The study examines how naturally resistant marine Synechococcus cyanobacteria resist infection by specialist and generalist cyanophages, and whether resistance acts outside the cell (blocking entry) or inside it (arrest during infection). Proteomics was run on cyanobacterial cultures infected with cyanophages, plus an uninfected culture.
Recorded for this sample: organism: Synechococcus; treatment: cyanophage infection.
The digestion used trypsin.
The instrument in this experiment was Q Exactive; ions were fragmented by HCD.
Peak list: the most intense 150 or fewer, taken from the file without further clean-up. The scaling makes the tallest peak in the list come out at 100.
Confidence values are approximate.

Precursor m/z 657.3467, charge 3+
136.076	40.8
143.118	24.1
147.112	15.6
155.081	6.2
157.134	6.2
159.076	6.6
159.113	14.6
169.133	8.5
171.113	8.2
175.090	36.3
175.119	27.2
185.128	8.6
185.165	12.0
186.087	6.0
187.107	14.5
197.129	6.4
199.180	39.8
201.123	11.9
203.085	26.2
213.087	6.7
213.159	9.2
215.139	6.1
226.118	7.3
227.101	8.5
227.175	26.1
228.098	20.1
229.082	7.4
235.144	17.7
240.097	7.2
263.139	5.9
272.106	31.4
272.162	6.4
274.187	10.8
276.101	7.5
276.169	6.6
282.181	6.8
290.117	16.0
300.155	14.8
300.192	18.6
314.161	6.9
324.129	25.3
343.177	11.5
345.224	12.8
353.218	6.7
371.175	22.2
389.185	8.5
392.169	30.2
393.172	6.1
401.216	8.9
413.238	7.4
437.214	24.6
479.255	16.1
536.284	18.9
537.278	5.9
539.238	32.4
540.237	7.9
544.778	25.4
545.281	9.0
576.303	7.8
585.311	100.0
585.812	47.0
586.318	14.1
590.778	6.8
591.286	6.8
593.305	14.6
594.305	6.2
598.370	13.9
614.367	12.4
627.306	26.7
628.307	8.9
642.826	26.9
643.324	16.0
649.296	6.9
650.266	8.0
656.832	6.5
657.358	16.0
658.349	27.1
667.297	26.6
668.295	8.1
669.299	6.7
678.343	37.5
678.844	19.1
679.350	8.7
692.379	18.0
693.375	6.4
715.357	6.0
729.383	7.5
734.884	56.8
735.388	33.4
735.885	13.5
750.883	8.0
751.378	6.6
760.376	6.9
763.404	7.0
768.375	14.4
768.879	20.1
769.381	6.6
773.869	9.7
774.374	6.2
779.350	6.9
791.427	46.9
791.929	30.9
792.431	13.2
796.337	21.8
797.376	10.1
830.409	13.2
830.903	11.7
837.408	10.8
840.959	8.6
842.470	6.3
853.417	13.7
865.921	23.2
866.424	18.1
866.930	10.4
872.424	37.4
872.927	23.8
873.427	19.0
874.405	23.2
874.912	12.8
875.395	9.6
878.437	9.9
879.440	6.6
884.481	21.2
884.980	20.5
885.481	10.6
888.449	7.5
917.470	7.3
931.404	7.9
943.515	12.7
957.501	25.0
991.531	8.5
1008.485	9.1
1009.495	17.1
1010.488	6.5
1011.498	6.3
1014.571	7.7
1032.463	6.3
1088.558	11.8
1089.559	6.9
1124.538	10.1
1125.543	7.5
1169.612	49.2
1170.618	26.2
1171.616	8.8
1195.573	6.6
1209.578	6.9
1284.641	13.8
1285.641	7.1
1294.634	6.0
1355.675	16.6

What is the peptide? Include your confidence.
AMSVILADPETLDRPVDK (prob. 0.99)

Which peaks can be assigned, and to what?
585.31: y10++, 734.88: y13++, 1169.61: y10, 585.81: y10++ 13C, 791.43: y14++, 678.34: y12++, 175.09: a2, 735.39: y13++ 13C, 272.11: b3-H2O, 791.93: y14++ 13C, 642.83: y11++, 1170.62: y10 13C, 203.09: b2, 371.18: b4-H2O, 884.48: y16++, 884.98: y16++ 13C, 678.84: y12++ 13C, 300.19: int SVI, 1009.50: b10-H2O, 1355.68: y12, 290.12: b3, 643.32: y11++ 13C, 147.11: y1, 300.16: int LAD, 586.32: y10++ 13C2, 1284.64: y11, 735.89: y13++ 13C2, 792.43: y14++ 13C2, 943.52: y8, 614.37: y5, 885.48: y16++ 13C2, 1171.62: y10 13C2, 679.35: y12++ 13C2, 840.96: y15++, 389.19: b4, 576.30: y10-H2O++, 729.38: y6, 413.24: int ILAD, 1285.64: y11 13C, 282.18: int SVI-H2O, 842.47: y7

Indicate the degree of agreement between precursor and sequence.
The calculated m/z is 657.3470, so the error is -0.4 ppm.

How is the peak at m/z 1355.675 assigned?
Identity of m/z 1355.675: y12 - the last 12 residues (ADPETLDRPVDK), charge 1+.

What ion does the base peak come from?
Ion y10++ is the peak at m/z 585.311: the last 10 residues (PETLDRPVDK), charge 2+.

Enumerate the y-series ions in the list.
y1, y5, y6, y7, y8, y10, y11, y12, y13, y14, y15 and y16.